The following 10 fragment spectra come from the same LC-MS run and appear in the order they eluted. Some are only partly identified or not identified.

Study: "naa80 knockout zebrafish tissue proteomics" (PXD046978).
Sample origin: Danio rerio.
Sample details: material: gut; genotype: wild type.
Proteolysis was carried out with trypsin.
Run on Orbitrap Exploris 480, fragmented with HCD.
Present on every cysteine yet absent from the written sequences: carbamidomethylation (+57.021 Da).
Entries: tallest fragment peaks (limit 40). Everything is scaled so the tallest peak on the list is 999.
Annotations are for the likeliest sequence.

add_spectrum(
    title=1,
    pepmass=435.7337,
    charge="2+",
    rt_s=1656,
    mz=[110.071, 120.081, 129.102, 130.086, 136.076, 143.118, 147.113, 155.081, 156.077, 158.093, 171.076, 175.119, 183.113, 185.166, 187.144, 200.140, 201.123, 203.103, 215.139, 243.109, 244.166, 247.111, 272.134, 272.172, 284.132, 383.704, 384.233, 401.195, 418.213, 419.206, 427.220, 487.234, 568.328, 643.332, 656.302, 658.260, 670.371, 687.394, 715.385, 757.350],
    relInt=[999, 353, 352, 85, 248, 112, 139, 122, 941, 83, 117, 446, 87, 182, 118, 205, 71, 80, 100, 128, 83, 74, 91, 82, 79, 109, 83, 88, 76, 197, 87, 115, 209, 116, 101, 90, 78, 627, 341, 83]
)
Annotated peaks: 156.077 -> y1 +H; 487.234 -> y4 +PSF; 643.332 -> y5 +R; 384.233 -> b3 +NIR; 568.328 -> b5 +PS; 715.385 -> b6 +F; 200.140 -> a2; 687.394 -> a6; 427.220 -> precursor-17(2+); 110.071 -> imm H; 120.081 -> imm F
Sequence: NIRPSFH
Confidence: fairly high
Could also be: -
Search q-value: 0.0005
Measured neutral mass: 869.453 Da

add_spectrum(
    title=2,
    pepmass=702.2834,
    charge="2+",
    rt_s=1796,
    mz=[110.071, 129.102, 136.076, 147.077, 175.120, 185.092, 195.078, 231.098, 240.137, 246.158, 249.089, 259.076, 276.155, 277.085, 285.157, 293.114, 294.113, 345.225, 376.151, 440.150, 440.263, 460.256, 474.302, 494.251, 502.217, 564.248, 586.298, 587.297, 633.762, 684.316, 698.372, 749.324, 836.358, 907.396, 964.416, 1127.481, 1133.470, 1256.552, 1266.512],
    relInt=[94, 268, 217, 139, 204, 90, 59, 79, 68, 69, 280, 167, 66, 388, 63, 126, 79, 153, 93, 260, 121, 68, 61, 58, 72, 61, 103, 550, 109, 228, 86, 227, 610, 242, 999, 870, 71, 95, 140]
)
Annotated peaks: 175.120 -> y1 +R; 246.158 -> y2 +A; 345.225 -> y3 +V; 460.256 -> y4 +D; 749.324 -> y6 +CE; 836.358 -> y7 +S; 907.396 -> y8 +A; 964.416 -> y9 +G; 1127.481 -> y10 +Y; 564.248 -> y10(2+); 277.085 -> b2 +M(ox)E; 440.150 -> b3 +Y; 259.076 -> b2-18; 376.151 -> b3-64; 249.089 -> a2; 293.114 -> int(EY); 136.076 -> imm Y
Sequence: M(ox)EYGASCEDVAR
Confidence: high
Could also be: -
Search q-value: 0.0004
Measured neutral mass: 1402.552 Da

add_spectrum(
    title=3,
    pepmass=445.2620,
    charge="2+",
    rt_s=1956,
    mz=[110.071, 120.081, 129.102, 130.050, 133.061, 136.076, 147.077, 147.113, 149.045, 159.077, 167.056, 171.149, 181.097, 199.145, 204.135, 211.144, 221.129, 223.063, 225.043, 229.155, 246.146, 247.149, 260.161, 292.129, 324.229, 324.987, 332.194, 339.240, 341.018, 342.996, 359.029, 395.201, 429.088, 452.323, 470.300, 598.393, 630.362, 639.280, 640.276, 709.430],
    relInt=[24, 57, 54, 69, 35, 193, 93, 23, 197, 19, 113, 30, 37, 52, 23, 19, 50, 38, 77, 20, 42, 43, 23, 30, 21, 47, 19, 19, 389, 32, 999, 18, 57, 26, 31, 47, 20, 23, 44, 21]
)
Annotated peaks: 147.077 -> y1 +Q; 260.161 -> y2 +I; 470.300 -> y4 +PI; 598.393 -> y5 +K; 292.129 -> b2 +YQ; 630.362 -> b5 +KPI; 130.050 -> y1-17; 709.430 -> y6-17; 136.076 -> imm Y
Sequence: YQKPIIQ
Confidence: low
Could also be: -
Measured neutral mass: 888.509 Da

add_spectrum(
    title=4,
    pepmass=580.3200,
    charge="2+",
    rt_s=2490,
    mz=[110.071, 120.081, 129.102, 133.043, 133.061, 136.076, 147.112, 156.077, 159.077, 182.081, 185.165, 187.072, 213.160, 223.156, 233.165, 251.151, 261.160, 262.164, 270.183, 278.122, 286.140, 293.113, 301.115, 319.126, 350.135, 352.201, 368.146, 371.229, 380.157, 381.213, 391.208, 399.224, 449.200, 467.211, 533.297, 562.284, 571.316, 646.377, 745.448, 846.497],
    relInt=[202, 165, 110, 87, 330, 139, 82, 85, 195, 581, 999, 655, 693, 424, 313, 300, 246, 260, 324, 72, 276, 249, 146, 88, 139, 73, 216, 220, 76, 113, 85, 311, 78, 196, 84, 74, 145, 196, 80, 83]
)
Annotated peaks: 147.112 -> y1 +K; 533.297 -> y5; 646.377 -> y6 +I; 745.448 -> y7 +V; 846.497 -> y8 +T; 129.102 -> y1-18; 571.316 -> precursor-18(2+)
Sequence: QGQTVIDGTLK
Confidence: fairly high
Could also be: -
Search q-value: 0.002
Measured neutral mass: 1158.625 Da

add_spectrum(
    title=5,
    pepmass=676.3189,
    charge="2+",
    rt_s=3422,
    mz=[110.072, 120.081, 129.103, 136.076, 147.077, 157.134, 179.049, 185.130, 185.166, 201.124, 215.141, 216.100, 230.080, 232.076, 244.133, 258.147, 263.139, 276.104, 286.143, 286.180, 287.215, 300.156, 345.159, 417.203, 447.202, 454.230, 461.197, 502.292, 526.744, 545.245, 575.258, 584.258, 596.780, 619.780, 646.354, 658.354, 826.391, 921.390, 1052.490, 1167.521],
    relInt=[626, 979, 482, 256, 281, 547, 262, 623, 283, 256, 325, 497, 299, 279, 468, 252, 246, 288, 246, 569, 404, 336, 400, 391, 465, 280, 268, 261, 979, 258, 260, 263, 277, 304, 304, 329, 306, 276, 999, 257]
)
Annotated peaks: 345.159 -> y6(2+); 826.391 -> y7 +H; 1052.490 -> y9 +PE; 526.744 -> y9(2+); 1167.521 -> y10 +D; 584.258 -> y10(2+); 619.780 -> y11(2+) +A; 185.130 -> b2 +IA; 300.156 -> b3 +D; 575.258 -> y10-18(2+); 157.134 -> a2; 110.072 -> imm H; 120.081 -> imm F
Sequence: IADPEHDHTGFL
Confidence: medium
Could also be: -
Measured neutral mass: 1350.623 Da

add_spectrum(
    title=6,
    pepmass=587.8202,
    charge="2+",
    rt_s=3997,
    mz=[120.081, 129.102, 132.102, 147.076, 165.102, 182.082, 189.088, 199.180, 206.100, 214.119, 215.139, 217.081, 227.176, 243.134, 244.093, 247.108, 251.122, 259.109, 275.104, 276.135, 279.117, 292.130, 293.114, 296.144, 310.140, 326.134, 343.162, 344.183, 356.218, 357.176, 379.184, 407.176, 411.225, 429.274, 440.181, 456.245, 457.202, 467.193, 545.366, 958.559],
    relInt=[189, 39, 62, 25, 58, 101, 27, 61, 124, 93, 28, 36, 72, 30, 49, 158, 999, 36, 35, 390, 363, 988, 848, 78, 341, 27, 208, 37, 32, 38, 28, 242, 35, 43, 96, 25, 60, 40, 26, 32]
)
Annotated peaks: -
Sequence: none found
Measured neutral mass: 1173.626 Da

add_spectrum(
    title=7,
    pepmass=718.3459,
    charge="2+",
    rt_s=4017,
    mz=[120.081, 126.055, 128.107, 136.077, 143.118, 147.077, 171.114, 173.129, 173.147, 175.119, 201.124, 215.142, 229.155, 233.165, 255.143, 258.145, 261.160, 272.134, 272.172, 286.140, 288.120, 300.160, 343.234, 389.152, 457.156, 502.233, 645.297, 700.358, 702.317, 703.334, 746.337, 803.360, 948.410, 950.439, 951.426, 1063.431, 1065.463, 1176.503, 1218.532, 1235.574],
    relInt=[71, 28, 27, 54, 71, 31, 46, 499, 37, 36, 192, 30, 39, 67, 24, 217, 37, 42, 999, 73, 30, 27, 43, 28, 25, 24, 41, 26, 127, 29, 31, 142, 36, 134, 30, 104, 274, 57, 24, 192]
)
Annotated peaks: 175.119 -> y1 +R; 272.172 -> y2 +P; 645.297 -> y6; 702.317 -> y7 +G; 803.360 -> y8 +T; 950.439 -> y9 +F; 1065.463 -> y10 +D; 1235.574 -> y12 +GI; 201.124 -> b2 +TV; 258.145 -> b3 +G; 255.143 -> y2-17; 1218.532 -> y12-17; 173.129 -> a2; 143.118 -> int(GI-28); 171.114 -> int(GI); 286.140 -> int(GID); 120.081 -> imm F
Sequence: TVGIDFTGSNGDPR
Confidence: high
Could also be: -
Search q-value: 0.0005
Measured neutral mass: 1434.677 Da

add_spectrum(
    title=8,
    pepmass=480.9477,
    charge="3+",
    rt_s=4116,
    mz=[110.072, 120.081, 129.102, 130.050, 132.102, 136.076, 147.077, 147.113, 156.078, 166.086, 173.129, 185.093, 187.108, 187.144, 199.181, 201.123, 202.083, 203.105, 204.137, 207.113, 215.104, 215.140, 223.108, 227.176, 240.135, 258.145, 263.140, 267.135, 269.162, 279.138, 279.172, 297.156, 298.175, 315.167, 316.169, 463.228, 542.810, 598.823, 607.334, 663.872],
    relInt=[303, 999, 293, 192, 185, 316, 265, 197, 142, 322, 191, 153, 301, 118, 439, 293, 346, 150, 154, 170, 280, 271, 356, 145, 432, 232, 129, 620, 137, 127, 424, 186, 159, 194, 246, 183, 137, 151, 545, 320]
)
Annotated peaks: 147.113 -> y1 +K; 204.137 -> y2 +G; 542.810 -> y10(2+); 607.334 -> y11(2+) +E; 663.872 -> y12(2+) +L; 227.176 -> b2 +IL; 129.102 -> y1-18; 187.108 -> y2-17; 598.823 -> y11-17(2+); 199.181 -> a2
Sequence: ILELLRPDANTGK via the M+1 peak
Confidence: fairly high
Could also be: -
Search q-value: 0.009
Measured neutral mass: 1439.821 Da (M+1 peak)

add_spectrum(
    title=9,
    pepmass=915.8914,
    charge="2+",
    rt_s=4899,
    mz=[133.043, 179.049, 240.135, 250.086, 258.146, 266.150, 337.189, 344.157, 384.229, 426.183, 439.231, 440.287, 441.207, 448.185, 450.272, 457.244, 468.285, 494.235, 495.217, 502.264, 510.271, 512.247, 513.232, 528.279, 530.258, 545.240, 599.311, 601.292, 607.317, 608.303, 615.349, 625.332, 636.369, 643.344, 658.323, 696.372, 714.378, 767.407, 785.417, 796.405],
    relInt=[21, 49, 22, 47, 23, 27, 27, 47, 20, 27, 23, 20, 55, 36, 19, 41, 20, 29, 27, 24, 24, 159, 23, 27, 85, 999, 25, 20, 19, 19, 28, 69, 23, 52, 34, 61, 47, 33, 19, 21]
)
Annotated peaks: 179.049 -> y1 +C; 250.086 -> y2 +A; 133.043 -> imm C(cam)
Sequence: SPCYIDKDCDLTIAC
Confidence: very low
Could also be: -
Measured neutral mass: 1829.768 Da

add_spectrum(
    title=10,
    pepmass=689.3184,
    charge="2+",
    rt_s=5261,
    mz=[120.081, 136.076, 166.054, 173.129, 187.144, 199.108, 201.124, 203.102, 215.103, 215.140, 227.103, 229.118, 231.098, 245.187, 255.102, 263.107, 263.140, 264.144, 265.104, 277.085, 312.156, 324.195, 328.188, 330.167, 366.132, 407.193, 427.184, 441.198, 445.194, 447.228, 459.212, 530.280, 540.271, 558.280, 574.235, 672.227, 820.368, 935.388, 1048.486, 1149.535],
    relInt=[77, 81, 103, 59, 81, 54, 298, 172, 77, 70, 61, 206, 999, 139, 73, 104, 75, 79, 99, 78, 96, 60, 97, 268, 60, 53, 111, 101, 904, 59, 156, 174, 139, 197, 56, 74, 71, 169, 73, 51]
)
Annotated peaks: 820.368 -> y7; 935.388 -> y8 +D; 1048.486 -> y9 +I; 1149.535 -> y10 +T; 229.118 -> b2 +DL; 330.167 -> b3 +T; 558.280 -> b5 +ID; 312.156 -> b3-18; 540.271 -> b5-18; 201.124 -> a2; 459.212 -> int(TIDE)
Sequence: DLTIDEACDLGR
Confidence: low
Could also be: -
Measured neutral mass: 1376.622 Da